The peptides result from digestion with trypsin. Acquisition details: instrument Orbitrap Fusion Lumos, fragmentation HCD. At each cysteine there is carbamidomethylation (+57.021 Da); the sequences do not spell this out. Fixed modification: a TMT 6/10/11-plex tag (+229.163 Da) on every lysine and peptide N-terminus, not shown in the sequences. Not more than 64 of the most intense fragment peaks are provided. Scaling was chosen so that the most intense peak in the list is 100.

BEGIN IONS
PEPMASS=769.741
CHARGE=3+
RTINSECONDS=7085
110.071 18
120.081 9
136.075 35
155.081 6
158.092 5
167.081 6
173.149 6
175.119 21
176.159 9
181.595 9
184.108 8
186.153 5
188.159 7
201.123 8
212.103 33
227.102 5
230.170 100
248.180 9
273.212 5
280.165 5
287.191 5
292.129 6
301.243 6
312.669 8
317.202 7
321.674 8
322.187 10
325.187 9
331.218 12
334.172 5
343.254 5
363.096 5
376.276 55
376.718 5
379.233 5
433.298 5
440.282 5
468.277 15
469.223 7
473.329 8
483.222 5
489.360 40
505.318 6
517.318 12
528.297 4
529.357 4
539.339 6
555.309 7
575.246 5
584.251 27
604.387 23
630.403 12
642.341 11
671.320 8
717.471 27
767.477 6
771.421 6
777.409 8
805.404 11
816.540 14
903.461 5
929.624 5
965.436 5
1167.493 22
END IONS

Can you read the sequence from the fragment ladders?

The precursor, m/z 769.741 with charge state 3+, has neutral mass 2306.201 Da.

y ions read from the C-terminal end; the starting point is water plus a proton (19.018):
y1 376.276: +357.258 = K(+229.16)
y2 489.360: +113.084 = L/I
y3 604.387: +115.027 = D
y4 717.471: +113.084 = L/I
y5 816.540: +99.069 = V
y6 929.624: +113.084 = L/I
From the end of the y ladder to the whole peptide (MH+): 1377.58 = an unassigned stretch

Series: b; read from: N-terminus; start: a proton (1.007):
b1 331.218: +330.211 = T with the terminal +229.16
b2 468.277: +137.059 = H
b3 555.309: +87.032 = S
b4 642.341: +87.032 = S
b5 805.404: +163.063 = Y
b6 965.436: +160.032 = C(+57.02)
b8 1167.493: +202.057 = tentatively D + S, order unknown

The complement of y 929.624 lies 211.10 from b 1167.493: tentatively N + P, order unknown

These steps get as far as THSSYC(202.057 Da)(211.10 Da)LVLDLK, leaving the gaps open. L is written for L/I.

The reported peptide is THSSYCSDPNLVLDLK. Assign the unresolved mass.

Gap 202.057 -> SD (202.059)
Gap 211.10 -> PN (211.096)
Peptide mass: 2306.198 Da (calculated).

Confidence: 99%
Marked peaks:
  230.170 intact tag
  376.276 y1
  489.360 y2
  136.075 immonium Y
  212.103 int. PN
  717.471 y4
  584.251 b8^2
  604.387 y3
  1167.493 b8
  110.071 immonium H
  468.277 b2
  816.540 y5
  331.218 b1
  642.341 b4
  805.404 b5
  325.187 int. PNL
  321.674 b4^2
  312.669 b4-H2O^2
  777.409 a5
  184.108 int. PN-CO
  555.309 b3
  363.096 int. CSD
  965.436 b6
  440.282 a2
  483.222 b6^2
  929.624 y6
  575.246 b8-H2O^2